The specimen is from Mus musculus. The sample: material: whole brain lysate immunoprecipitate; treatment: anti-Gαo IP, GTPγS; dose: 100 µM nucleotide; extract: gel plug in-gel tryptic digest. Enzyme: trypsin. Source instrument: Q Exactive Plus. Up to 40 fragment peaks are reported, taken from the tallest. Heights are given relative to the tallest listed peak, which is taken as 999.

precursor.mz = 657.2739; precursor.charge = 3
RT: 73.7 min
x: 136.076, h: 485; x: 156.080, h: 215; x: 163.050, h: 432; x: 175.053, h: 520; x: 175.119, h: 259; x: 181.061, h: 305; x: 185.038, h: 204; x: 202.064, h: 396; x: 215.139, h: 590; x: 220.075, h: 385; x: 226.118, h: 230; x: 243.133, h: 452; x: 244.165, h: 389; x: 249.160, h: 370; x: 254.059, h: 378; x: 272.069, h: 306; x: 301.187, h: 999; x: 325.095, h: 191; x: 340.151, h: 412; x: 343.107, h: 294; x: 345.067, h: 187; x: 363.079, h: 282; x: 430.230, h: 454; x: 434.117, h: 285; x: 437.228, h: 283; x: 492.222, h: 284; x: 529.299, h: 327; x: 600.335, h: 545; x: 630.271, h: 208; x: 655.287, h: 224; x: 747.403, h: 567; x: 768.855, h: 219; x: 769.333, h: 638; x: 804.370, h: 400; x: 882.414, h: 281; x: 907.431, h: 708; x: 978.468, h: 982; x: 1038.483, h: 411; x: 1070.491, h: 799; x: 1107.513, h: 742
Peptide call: (+42.01)-C(+57.02)C(+57.02)AADDKEAC(+57.02)FAVEGPK (0.90)
PTMs: acetylation on the N-terminus, carbamidomethylation on C1, carbamidomethylation on C2 and carbamidomethylation on C10
Elemental formula: C80H124N22O30S3
Monoisotopic mass: 1968.8016 Da
Explained intensity: 46%
Bonds covered: 11 of 16
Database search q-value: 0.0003
Protein match: Albumin (ALB, P02769)
Location: 581-597
Organism: Bos taurus
Order not fixed by the main ion series: C1-C2, A4-K7, P16-K17
Assignments: 175.053 a1, 244.165 y2, 301.187 y3, 345.067 b2-18, 363.079 b2, 430.230 y4, 434.117 b3, 529.299 y5, 600.335 y6, 747.403 y7, 768.855 y14^2, 804.370 y15^2, 907.431 y8, 978.468 y9, 1107.513 y10